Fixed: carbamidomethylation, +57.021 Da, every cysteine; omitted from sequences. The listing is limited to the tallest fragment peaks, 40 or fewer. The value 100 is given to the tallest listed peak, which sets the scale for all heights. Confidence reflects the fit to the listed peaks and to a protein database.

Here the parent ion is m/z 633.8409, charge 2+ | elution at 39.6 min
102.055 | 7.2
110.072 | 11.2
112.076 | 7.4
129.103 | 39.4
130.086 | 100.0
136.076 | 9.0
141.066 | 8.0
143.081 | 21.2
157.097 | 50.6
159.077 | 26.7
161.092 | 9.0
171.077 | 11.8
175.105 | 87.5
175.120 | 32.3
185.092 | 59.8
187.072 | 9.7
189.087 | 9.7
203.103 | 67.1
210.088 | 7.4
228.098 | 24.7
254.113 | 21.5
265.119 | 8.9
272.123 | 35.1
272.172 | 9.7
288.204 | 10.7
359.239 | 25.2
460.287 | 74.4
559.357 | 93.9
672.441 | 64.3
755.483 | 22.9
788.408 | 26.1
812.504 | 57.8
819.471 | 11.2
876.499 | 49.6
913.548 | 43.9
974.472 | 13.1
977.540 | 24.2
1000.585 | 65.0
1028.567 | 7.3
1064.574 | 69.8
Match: TTSTGM[Oxidation]IVTALR
Assignment confidence: almost certain
Not ruled out: none found
Mods: oxidation on M6
Theoretical neutral mass: 1265.6649 Da
Precursor error: +1.8 ppm
Share of listed intensity explained: 72%
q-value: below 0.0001
Neutral mass: 1265.667 Da
Order taken from the database: none
Interpreted peaks: 141.07: int. TG-H2O | 159.08: int. TG | 161.09: int. TS-CO | 171.08: int. TS-H2O | 175.11: a2 | 175.12: y1 | 185.09: b2-H2O | 189.09: int. TS | 203.10: b2 | 272.12: b3-H2O | 288.20: y2 | 359.24: y3 | 460.29: y4 | 559.36: y5 | 672.44: y6 | 755.48: y7-CH4SO | 812.50: y8-CH4SO | 819.47: y7 | 876.50: y8 | 913.55: y9-CH4SO | 977.54: y9 | 1000.59: y10-CH4SO | 1028.57: b11-CH4SO | 1064.57: y10

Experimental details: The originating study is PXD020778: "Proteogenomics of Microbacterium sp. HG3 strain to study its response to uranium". Organism of origin: Microbacterium sp. Sample conditions: strain: HG3. Cleavage enzyme: trypsin. Spectrometer: Q Exactive HF.